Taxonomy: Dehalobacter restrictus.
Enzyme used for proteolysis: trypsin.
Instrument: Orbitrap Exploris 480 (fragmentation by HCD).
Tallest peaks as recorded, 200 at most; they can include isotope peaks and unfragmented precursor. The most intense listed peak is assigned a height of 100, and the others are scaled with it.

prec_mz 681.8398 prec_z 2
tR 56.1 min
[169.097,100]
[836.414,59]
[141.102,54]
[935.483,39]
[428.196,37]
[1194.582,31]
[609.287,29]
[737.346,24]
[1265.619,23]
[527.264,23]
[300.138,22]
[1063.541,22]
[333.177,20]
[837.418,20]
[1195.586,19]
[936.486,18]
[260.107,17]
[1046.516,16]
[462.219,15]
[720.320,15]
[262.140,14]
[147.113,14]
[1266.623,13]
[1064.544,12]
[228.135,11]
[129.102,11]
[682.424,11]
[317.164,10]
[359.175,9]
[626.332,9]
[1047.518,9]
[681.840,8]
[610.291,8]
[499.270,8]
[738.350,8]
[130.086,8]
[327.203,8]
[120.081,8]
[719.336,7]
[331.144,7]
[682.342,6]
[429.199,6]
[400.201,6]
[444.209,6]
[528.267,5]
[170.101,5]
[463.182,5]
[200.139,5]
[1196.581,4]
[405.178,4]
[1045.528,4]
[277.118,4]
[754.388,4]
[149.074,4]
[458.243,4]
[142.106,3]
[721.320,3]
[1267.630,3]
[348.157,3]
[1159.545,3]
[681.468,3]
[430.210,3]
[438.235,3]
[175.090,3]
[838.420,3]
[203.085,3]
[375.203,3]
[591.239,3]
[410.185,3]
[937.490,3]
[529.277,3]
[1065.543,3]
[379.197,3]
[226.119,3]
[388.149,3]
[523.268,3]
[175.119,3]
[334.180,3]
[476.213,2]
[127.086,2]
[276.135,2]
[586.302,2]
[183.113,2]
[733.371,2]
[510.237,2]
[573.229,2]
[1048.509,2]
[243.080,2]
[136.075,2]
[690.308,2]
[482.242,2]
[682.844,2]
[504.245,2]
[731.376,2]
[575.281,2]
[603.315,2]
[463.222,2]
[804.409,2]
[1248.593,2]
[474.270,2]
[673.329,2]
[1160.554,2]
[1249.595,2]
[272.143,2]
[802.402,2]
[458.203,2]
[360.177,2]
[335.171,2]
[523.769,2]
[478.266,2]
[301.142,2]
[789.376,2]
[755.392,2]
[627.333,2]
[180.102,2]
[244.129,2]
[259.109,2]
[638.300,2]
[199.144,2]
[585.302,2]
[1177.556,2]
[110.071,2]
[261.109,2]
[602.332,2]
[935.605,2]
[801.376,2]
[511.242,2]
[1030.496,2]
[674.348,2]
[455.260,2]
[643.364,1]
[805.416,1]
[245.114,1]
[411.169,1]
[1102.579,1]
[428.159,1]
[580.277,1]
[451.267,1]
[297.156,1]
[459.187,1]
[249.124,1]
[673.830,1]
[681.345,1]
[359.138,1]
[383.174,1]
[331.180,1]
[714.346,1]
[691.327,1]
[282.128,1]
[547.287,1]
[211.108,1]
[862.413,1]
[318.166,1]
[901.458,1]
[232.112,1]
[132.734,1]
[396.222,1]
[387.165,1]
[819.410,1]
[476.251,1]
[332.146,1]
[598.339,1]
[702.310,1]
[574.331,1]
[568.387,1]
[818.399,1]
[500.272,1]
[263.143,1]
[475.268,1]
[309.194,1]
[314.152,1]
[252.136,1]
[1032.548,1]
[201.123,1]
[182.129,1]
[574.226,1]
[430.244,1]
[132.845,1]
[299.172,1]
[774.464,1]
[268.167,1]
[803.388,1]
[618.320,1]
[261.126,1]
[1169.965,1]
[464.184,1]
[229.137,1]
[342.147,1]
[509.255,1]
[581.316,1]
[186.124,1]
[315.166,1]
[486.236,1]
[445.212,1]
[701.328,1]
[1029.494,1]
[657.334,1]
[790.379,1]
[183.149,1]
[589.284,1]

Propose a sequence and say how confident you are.
PAMQVVQFEADK
Estimated confidence: secure

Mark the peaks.
120.081 → imm(F)
129.102 → y1-H2O
130.086 → y1-NH3
141.102 → a2
142.106 → a2 M+1
147.113 → y1
169.097 → b2
170.101 → b2 M+1
175.090 → int. AM-CO
199.144 → int. VV
200.139 → int. QV-CO
203.085 → int. AM
228.135 → int. QV
229.137 → int. QV M+1
232.112 → int. MQ-CO
244.129 → y2-H2O
245.114 → y2-NH3
249.124 → int. FE-CO
259.109 → int. FE-H2O
260.107 → int. MQ
261.109 → int. MQ M+1
262.140 → y2
263.143 → y2 M+1
272.143 → a3
276.135 → int. QF
277.118 → int. FE
282.128 → b3-H2O
300.138 → b3
301.142 → b3 M+1
315.166 → y3-H2O
327.203 → int. QVV
331.144 → int. AMQ
332.146 → int. AMQ M+1
333.177 → y3
334.180 → y3 M+1
348.157 → int. FEA
359.175 → int. MQV
360.177 → int. MQV M+1
375.203 → int. VQF
387.165 → int. QFE-H2O
400.201 → a4
405.178 → int. QFE
410.185 → b4-H2O
411.169 → b4-NH3
428.196 → b4
429.199 → b4 M+1
430.210 → int. AMQV
444.209 → y4-H2O
445.212 → y4-H2O M+1
455.260 → int. QVVQ
458.243 → int. MQVV
462.219 → y4
463.182 → int. FEAD
463.222 → y4 M+1
464.184 → int. FEAD M+1
474.270 → int. VVQF
476.213 → int. QFEA
499.270 → a5
500.272 → a5 M+1
504.245 → int. VQFE
509.255 → b5-H2O
510.237 → b5-NH3
511.242 → b5-NH3 M+1
523.268 → y9-H2O++
523.769 → y9-H2O++ M+1
527.264 → b5
528.267 → b5 M+1
589.284 → y10-NH3++
598.339 → a6
609.287 → y5
610.291 → y5 M+1
626.332 → b6
627.333 → b6 M+1
673.329 → prec-NH3++
673.830 → prec-NH3++ M+1
681.840 → prec++
682.342 → prec++ M+1
682.844 → prec++ M+2
719.336 → y6-H2O
720.320 → y6-NH3
721.320 → y6-NH3 M+1
737.346 → y6
738.350 → y6 M+1
754.388 → b7
755.392 → b7 M+1
818.399 → y7-H2O
836.414 → y7
837.418 → y7 M+1
838.420 → y7 M+2
901.458 → b8
935.483 → y8
936.486 → y8 M+1
937.490 → y8 M+2
1030.496 → b9
1045.528 → y9-H2O
1046.516 → y9-NH3
1047.518 → y9-NH3 M+1
1063.541 → y9
1064.544 → y9 M+1
1065.543 → y9 M+2
1177.556 → y10-NH3
1194.582 → y10
1195.586 → y10 M+1
1196.581 → y10 M+2
1248.593 → y11-NH3
1249.595 → y11-NH3 M+1
1265.619 → y11
1266.623 → y11 M+1
1267.630 → y11 M+2

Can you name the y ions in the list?
y1, y2, y3, y4, y5, y6, y7, y8, y9, y10 and y11.

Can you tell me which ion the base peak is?
For m/z 169.097, the assignment is b2: the first 2 residues (PA), charge 1+.

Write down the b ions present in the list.
b2, b3, b4, b5, b6, b7, b8 and b9.

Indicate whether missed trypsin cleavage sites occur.
It has none.